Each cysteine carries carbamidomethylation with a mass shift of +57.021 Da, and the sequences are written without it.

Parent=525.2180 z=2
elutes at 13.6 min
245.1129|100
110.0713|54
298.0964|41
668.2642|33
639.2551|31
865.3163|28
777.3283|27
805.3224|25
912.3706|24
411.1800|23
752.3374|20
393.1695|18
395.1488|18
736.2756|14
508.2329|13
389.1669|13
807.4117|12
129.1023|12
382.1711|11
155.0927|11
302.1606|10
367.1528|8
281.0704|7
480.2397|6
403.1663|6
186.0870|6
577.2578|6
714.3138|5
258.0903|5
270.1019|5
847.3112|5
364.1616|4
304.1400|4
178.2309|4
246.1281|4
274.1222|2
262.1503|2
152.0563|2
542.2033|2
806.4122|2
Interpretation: HCLPCHPE, secure, 99%
Mods: only the fixed ones
Precursor mass error: -0.4 ppm
Explained intensity: 76%
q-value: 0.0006
Protein match: Receptor tyrosine-protein kinase erbB-2 (ERBB2, P04626)
Taxon: Homo sapiens
Peptide ends: one end was not made by the enzyme
Order taken from the database: P7-E8
Marked peaks: immonium H 110.0713; y2 245.1129; int CL-CO 246.1281; int PC 258.0903; a2 270.1019; int CL 274.1222; b2 298.0964; y3-H2O 364.1616; y3 382.1711; b3-H2O 393.1695; int PCH 395.1488; b6^2 403.1663; b3 411.1800; a4 480.2397; b4 508.2329; y4 542.2033; y5 639.2551; b5 668.2642; y6 752.3374; a6 777.3283; b6 805.3224; y7 912.3706

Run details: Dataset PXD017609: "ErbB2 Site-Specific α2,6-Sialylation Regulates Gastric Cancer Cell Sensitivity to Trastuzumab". Species sampled: Homo sapiens. Peptides were generated by digestion with trypsin. The spectra come from Orbitrap Fusion, and fragmentation was by HCD.